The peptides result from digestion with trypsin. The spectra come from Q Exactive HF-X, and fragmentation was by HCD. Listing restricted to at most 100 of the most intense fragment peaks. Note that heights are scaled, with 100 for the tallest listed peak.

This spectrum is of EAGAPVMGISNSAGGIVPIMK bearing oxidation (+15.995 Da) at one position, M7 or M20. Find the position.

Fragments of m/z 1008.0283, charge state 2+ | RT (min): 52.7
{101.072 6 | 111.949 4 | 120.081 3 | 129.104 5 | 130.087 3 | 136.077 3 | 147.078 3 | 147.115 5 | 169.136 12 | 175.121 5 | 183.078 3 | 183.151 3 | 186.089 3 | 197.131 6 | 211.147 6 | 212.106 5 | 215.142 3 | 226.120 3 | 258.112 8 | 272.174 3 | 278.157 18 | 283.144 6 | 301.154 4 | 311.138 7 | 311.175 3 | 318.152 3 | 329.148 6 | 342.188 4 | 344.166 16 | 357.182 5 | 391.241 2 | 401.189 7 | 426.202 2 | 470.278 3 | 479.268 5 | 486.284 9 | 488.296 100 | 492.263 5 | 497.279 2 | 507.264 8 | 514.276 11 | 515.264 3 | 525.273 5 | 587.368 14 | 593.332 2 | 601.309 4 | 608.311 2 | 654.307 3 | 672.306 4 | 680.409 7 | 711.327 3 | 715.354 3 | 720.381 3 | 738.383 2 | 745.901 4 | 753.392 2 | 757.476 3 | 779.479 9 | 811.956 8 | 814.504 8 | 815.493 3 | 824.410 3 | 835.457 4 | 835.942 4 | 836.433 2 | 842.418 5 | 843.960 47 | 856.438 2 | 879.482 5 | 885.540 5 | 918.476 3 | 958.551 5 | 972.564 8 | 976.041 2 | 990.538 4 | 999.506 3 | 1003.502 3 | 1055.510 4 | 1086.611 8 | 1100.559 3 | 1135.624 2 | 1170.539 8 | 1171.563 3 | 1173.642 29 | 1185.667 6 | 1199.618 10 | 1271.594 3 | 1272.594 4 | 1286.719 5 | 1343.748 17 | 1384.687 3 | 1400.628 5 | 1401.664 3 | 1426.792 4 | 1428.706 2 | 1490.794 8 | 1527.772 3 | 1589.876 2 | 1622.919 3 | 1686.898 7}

The peptide is EAGAPVM[Oxidation]GISNSAGGIVPIMK; the site is M7. Looking at y2 at 278.157, y4 at 488.296 and y12 at 1173.642, the match is with M7, not with M20.

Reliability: very high
Annotation: y4 at 488.296, y17++ at 843.960, y12 at 1173.642, y2 at 278.157, y14 at 1343.748, internal PVM[Oxidation] at 344.166, y5 at 587.368, internal PV-CO at 169.136, internal PVM[Oxidation]GI at 514.276, y15 at 1490.794, y17-CH4SO++ at 811.956, b3 at 258.112, y8 at 814.504, y11 at 1086.611, y10 at 972.564, b6-H2O at 507.264, internal PVM[Oxidation]G at 401.189, b4-H2O at 311.138, y17 at 1686.898, internal PI at 211.147, b4 at 329.148, internal PV at 197.131, y1 at 147.115, y9 at 885.540, b9 at 842.418, y18++ at 879.482, b6 at 525.273, y1-H2O at 129.104, y13 at 1286.719, b7 at 672.306, internal PIM at 342.188, y17-NH3++ at 835.457, y15-CH4SO at 1426.792, a4 at 301.154, y15++ at 745.901, internal PVM[Oxidation]GIS at 601.309, b17 at 1527.772, p-NH3++ at 999.506, b7-H2O at 654.307, internal AGG at 186.089, internal GAP at 226.120, b9-H2O at 824.410, y7 at 757.476, y17-CH4SO at 1622.919, internal PI-CO at 183.151, y1-NH3 at 130.087, b2-H2O at 183.078, internal M[Oxidation]GI at 318.152, b8-H2O at 711.327, b16 at 1428.706, a6 at 497.279, y3 at 391.241, b7-CH4SO at 608.311, b5 at 426.202, y16 at 1589.876